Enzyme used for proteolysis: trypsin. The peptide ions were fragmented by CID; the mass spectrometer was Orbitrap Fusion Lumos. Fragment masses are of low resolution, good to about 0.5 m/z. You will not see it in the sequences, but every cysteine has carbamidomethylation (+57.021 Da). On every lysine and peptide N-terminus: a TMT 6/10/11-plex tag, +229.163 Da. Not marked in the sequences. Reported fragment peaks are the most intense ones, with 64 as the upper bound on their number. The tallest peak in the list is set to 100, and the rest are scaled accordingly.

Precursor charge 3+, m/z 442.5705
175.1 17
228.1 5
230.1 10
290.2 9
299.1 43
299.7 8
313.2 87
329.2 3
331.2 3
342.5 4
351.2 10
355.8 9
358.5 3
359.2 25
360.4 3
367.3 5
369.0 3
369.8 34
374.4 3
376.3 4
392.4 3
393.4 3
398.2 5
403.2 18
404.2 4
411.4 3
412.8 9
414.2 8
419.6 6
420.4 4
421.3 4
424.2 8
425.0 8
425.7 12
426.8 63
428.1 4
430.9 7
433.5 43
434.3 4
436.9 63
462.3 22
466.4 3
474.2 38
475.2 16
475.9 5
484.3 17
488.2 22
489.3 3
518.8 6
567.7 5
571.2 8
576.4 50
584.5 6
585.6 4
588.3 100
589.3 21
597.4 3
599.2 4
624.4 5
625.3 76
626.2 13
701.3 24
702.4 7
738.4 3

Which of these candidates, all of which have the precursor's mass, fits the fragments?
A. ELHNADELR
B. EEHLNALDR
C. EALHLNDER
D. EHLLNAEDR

Option B.

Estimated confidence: 0.99
Ions assigned: y(5) 588.3, b(3)²⁺ 313.2, b(3) 625.3, b(5)²⁺ 426.8, prec-H2O³⁺ 436.9, b(8)²⁺ 576.4, y(4) 474.2, b(4)²⁺ 369.8, b(1) 359.2, y(6) 701.3, b(6)²⁺ 462.3, b(2) 488.2, y(5)+i 589.3, y(3) 403.2, y(1) 175.1, y(8)²⁺ 484.3, y(4)+i 475.2, b(3)+i 626.2, y(6)²⁺ 351.2, y(2) 290.2, y(6)+i 702.4, b(7)²⁺ 518.8, y(3)+i 404.2, b(2)+i 489.3, a(1) 331.2, a(3) 597.4, b(1)+i 360.4, b(4) 738.4